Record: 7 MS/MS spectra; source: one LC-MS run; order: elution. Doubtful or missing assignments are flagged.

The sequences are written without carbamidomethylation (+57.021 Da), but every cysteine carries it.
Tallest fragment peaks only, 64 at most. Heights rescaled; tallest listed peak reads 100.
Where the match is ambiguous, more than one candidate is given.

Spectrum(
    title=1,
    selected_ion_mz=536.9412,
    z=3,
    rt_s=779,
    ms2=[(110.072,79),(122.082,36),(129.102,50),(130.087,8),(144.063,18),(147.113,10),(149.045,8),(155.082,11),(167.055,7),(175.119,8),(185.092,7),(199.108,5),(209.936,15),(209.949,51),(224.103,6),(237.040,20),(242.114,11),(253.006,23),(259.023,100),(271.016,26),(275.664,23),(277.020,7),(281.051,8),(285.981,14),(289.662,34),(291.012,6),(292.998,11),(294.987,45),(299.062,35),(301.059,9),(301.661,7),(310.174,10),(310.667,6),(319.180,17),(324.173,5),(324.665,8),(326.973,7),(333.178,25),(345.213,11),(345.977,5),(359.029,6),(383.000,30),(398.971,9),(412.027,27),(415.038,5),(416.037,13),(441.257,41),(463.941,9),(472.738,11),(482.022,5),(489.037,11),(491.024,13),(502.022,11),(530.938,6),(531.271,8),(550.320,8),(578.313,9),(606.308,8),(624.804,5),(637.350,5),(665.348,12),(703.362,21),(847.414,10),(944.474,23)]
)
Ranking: {"RAVNHSPGSPSSSPTK": "very strong, 99%"}
Modifications: none | Molecular formula: C66H109N23O24 | Calculated mass: 1607.8016 Da | Explained intensity: 37% | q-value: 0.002 | Cleavage: one end was not made by the enzyme | Order taken from the database: R1-N4, G8-S9, P14-T15
Peak labels:
* 110.072 = H immonium
* 129.102 = y1-18
* 130.087 = y1-17
* 147.113 = y1
* 224.103 = internal SPG-18
* 242.114 = internal SPG
* 289.662 = b5(2+)
* 324.173 = b6-18(2+)
* 324.665 = b6-17(2+)
* 333.178 = b6(2+)
* 345.213 = y3
* 441.257 = b4
* 472.738 = y10(2+)
* 530.938 = precursor-18(3+)
* 531.271 = precursor-17(3+)
* 550.320 = a5
* 578.313 = b5
* 606.308 = y6
* 637.350 = a6
* 665.348 = b6
* 703.362 = y7
* 847.414 = y9
* 944.474 = y10

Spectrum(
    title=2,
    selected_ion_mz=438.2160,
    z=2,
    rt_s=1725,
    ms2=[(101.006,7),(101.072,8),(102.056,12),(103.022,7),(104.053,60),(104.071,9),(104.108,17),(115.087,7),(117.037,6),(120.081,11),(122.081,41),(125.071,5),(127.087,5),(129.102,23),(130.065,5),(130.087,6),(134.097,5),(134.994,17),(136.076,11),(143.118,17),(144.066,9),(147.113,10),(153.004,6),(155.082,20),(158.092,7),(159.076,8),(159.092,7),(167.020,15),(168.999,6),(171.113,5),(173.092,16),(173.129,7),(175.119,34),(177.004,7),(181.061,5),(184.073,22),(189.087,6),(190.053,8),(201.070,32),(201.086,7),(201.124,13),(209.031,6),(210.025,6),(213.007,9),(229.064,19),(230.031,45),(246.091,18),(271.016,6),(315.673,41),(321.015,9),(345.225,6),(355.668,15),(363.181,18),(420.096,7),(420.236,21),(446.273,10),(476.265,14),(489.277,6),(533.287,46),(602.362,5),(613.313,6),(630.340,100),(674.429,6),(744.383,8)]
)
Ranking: {"MNPGLGMR": "very strong, 99%"}
Modifications: none | Molecular formula: C35H62N12O10S2 | Calculated mass: 874.4153 Da | Explained intensity: 39% | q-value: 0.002 | Order taken from the database: G6-M7
Peak labels:
* 104.053 = M immonium
* 158.092 = y1-17
* 175.119 = y1
* 229.064 = b2-17
* 246.091 = b2
* 315.673 = y6(2+)
* 363.181 = y3
* 476.265 = y4
* 533.287 = y5
* 613.313 = y6-17
* 630.340 = y6
* 744.383 = y7

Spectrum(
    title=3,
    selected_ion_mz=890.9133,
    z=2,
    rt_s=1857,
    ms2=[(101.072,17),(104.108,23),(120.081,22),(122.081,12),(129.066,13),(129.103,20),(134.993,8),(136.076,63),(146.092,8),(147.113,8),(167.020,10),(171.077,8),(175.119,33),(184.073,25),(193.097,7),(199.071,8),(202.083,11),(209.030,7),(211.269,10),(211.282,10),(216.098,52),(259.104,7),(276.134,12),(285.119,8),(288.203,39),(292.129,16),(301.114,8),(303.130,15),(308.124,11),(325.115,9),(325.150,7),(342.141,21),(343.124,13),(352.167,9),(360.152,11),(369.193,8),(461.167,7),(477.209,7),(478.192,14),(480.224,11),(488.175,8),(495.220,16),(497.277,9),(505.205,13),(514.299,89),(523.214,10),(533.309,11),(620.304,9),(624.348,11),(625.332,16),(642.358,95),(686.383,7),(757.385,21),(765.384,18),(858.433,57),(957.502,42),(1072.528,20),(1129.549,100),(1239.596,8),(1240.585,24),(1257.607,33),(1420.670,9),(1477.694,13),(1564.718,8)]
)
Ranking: {"TNSGYQGDVTDQPELR as its M+1 isotope": "very strong, 99%"}
Modifications: none | Molecular formula: C73H114N22O30 | Calculated mass: 1778.8071 Da | Explained intensity: 76% | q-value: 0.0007 | Order taken from the database: T1-N2, P13-E14
Peak labels:
* 101.072 = Q immonium
* 136.076 = Y immonium
* 175.119 = y1
* 184.073 = internal NS-18
* 199.071 = b2-17
* 202.083 = internal NS
* 216.098 = b2
* 259.104 = internal NSG
* 285.119 = b3-18
* 288.203 = y2
* 292.129 = internal YQ
* 301.114 = internal QGD
* 303.130 = b3
* 308.124 = internal SGY
* 342.141 = b4-18
* 343.124 = b4-17
* 360.152 = b4
* 495.220 = a5
* 497.277 = y4-17
* 505.205 = b5-18
* 514.299 = y4
* 523.214 = b5
* 620.304 = y11-18(2+)
* 624.348 = y5-18
* 625.332 = y5-17
* 642.358 = y5
* 757.385 = y6
* 858.433 = y7
* 957.502 = y8
* 1072.528 = y9
* 1129.549 = y10
* 1239.596 = y11-18
* 1240.585 = y11-17
* 1257.607 = y11
* 1420.670 = y12
* 1477.694 = y13
* 1564.718 = y14

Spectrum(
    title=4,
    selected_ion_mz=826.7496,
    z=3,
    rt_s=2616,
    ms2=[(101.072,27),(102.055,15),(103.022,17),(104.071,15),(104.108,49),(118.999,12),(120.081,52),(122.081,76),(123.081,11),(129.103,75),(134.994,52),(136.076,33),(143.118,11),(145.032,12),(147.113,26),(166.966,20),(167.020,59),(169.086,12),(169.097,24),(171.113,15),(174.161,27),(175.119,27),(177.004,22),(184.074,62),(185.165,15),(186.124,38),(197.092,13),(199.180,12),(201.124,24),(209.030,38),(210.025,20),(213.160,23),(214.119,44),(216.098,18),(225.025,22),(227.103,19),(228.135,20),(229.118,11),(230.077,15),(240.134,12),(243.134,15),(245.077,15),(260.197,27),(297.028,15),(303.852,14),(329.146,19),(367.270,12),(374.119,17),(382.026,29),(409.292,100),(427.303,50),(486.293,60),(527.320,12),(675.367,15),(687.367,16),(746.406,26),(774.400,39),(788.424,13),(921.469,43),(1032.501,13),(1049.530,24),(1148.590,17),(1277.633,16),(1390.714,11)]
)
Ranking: {"VNDEESQVGKIEVQFSSNPELK as its M+2 isotope": "very strong, 99%"}
Modifications: none | Molecular formula: C106H170N28O40 | Calculated mass: 2475.2129 Da | Explained intensity: 35% | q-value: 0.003 | Order taken from the database: V1-N2, E4-V8, G9-K10, S17-N18, P19-E20
Peak labels:
* 101.072 = Q immonium
* 102.055 = E immonium
* 120.081 = F immonium
* 129.103 = y1-18
* 147.113 = y1
* 186.124 = a2
* 197.092 = b2-17
* 214.119 = b2
* 260.197 = y2
* 329.146 = b3
* 374.119 = internal DEE
* 486.293 = y4
* 687.367 = y6
* 774.400 = y7
* 788.424 = y14(2+)
* 921.469 = y8
* 1032.501 = y9-17
* 1049.530 = y9
* 1148.590 = y10
* 1277.633 = y11
* 1390.714 = y12

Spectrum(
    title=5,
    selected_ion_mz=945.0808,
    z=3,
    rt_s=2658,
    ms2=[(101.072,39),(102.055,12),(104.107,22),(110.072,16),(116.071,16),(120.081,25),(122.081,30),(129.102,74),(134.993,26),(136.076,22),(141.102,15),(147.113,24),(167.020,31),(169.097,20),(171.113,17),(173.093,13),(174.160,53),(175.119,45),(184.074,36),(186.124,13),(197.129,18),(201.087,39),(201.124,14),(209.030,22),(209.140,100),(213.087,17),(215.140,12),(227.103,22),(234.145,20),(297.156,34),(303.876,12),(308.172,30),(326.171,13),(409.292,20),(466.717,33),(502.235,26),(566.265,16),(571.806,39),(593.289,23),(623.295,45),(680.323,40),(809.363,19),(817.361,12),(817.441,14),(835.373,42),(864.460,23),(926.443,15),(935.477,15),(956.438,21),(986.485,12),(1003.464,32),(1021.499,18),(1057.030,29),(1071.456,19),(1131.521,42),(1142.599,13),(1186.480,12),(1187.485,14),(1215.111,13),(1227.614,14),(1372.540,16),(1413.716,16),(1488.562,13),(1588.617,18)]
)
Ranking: {"GIHWEPDPAQITDGEDDFESGNSTSK as its M+1 isotope": "very strong, 99%"}
Modifications: none | Molecular formula: C120H174N32O48 | Calculated mass: 2831.2158 Da | Explained intensity: 45% | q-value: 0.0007 | Order taken from the database: G1-I2, W4-E5, P6-D7, T12-D13, G14-E15, G21-T24
Peak labels:
* 101.072 = Q immonium
* 102.055 = E immonium
* 110.072 = H immonium
* 120.081 = F immonium
* 129.102 = y1-18
* 147.113 = y1
* 171.113 = b2
* 234.145 = y2
* 297.156 = internal PAQ
* 308.172 = b3
* 466.717 = b8(2+)
* 502.235 = b9(2+)
* 566.265 = b10(2+)
* 593.289 = y6
* 623.295 = b5
* 680.323 = y7
* 809.363 = y8
* 817.361 = b7-18
* 835.373 = b7
* 956.438 = y9
* 1003.464 = b9
* 1071.456 = y10
* 1131.521 = b10
* 1186.480 = y11
* 1187.485 = y11+i
* 1372.540 = y13
* 1588.617 = y15

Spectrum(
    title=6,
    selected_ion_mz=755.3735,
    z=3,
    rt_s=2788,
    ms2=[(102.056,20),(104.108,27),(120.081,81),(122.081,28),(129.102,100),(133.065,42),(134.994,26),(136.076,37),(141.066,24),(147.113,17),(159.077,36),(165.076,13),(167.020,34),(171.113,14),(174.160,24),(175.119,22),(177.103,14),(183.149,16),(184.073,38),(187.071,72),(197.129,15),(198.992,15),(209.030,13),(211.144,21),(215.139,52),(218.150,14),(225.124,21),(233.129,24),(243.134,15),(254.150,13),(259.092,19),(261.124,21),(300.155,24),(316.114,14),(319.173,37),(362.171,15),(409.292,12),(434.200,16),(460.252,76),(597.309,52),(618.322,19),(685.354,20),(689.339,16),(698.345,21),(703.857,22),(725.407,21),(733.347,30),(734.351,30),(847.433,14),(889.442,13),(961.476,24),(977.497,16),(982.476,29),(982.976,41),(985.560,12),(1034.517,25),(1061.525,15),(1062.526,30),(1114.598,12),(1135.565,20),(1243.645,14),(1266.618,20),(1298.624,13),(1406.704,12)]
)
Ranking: {"GEIGEEELYEEFLKHPTSR as its M+1 isotope": "very strong, 99%"}
Modifications: none | Molecular formula: C100H151N25O35 | Calculated mass: 2262.0804 Da | Explained intensity: 37% | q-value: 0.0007 | Order taken from the database: G1-E2, G4-E5, E6-L8, F12-L13, P16-S18
Peak labels:
* 102.056 = E immonium
* 120.081 = F immonium
* 136.076 = Y immonium
* 159.077 = a2
* 175.119 = y1
* 187.071 = b2
* 300.155 = b3
* 316.114 = internal GEE
* 460.252 = y4
* 597.309 = y5
* 703.857 = y11(2+)
* 725.407 = y6
* 889.442 = y14(2+)
* 982.476 = y16(2+)
* 982.976 = y16(2+)+i
* 985.560 = y8
* 1114.598 = y9
* 1243.645 = y10
* 1406.704 = y11

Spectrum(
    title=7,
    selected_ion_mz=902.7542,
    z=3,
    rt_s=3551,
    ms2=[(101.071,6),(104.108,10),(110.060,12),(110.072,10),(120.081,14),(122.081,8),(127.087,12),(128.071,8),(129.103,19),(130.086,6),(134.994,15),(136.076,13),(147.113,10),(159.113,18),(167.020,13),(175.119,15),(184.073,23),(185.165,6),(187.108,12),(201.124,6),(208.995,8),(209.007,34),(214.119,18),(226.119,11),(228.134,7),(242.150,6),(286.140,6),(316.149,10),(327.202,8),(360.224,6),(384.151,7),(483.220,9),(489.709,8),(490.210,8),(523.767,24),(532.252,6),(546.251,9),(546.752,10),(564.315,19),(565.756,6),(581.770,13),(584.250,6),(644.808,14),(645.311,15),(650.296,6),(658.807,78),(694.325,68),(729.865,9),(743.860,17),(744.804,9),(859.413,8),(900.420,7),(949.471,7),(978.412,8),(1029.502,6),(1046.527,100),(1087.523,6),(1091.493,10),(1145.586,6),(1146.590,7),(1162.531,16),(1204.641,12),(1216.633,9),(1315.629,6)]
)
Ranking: {"TPSSTSELPKNELDNLM[+15.9949]PSDDNQR as its M+2 isotope": "weak, 40%"}
Peak labels:
* 101.071 = Q immonium
* 175.119 = y1
* 286.140 = b3
* 489.709 = y8(2+)
* 490.210 = y8(2+)+i
* 532.252 = y4
* 546.251 = y9(2+)
* 546.752 = y9(2+)+i
* 900.420 = b9
* 978.412 = y8
* 1029.502 = b19(2+)
* 1091.493 = y9

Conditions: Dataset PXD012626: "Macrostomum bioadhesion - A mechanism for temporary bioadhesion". Taxonomy: Macrostomum lignano. Sample conditions: strain: DV1. The proteins had been digested by trypsin. Acquisition: HCD on Q Exactive.